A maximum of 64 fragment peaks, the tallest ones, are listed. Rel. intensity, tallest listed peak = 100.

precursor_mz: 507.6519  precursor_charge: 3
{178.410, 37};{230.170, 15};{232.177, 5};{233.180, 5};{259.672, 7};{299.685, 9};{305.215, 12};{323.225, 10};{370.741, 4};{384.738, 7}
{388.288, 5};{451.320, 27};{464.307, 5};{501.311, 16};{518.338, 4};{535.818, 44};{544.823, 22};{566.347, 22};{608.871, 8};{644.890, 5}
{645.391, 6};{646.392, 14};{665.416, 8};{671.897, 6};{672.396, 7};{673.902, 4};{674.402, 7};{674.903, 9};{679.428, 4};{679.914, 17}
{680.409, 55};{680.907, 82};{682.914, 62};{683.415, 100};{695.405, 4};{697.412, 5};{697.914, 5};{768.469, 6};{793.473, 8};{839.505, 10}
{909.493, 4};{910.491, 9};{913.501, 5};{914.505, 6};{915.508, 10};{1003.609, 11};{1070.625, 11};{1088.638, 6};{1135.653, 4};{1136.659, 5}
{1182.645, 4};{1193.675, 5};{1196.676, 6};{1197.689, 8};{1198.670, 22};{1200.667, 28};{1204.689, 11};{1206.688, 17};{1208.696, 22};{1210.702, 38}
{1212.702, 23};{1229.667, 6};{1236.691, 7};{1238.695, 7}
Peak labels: 451.320 is y1 +K[TMTpro], 566.347 is y2 +D, 665.416 is y3 +V, 793.473 is y5 +GA, 1003.609 is y7 +PL, 518.338 is b2 +[TMTpro]-GR, 259.672 is b2^2, 1070.625 is b8, 535.818 is b8^2, 501.311 is b2-NH3, 299.685 is b3-NH3^2, 768.469 is b5-NH3, 384.738 is b5-NH3^2, 839.505 is b6-NH3, 305.215 is intact tag
Candidate: [TMTpro]-GRPLGAVDK[TMTpro]
Certainty: almost certain, 99%
PTMs: a TMTpro tag on the N-terminus and a TMTpro tag on K9 | Molecular formula: C55[13C]14H119N15[15N]4O18 | Calculated mass: 1519.9332 Da | Precursor mass error: +0.5 ppm | Intensity explained: 21% | Backbone bonds with an ion: 5 of 8 | From protein: Homeobox protein SIX4 (SIX4, Q9UIU6) | Taxon: Homo sapiens | Measured neutral mass: 1519.934 Da

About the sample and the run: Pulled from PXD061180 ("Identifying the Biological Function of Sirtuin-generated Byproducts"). Source organism: Homo sapiens. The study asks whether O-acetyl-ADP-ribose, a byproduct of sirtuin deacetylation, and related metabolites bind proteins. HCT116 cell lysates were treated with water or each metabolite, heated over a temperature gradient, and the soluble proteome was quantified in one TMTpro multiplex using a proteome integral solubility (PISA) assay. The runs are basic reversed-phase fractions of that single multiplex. The sample was digested using trypsin. Fragment spectra were generated by HCD and measured on Orbitrap Fusion Lumos.